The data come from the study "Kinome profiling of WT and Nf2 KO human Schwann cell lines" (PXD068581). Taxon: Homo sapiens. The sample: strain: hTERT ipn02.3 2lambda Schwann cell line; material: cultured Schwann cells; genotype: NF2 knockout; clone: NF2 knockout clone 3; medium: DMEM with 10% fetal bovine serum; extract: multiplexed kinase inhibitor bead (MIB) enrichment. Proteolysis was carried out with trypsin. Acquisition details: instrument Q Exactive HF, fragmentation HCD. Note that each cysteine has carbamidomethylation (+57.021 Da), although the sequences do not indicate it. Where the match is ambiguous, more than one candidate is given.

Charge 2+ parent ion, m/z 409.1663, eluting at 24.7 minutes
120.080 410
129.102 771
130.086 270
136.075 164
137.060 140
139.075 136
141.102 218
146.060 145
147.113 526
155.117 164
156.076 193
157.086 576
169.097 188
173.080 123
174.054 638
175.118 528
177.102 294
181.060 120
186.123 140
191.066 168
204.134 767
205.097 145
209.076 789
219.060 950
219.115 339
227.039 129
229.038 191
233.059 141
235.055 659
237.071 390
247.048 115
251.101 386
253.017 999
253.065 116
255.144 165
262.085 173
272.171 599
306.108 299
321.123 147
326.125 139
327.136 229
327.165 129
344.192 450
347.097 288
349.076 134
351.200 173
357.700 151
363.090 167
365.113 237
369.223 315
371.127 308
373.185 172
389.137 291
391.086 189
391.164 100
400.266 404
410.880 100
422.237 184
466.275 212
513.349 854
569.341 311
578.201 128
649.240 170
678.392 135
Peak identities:
- y_1, 156.076
- y_4, 578.201
- y_5, 649.240
- b_2, 169.097
- a_2, 141.102
- F immonium, 120.080
Best hit: APAFCDH (very low, 35%)
Neutral mass: 816.318 Da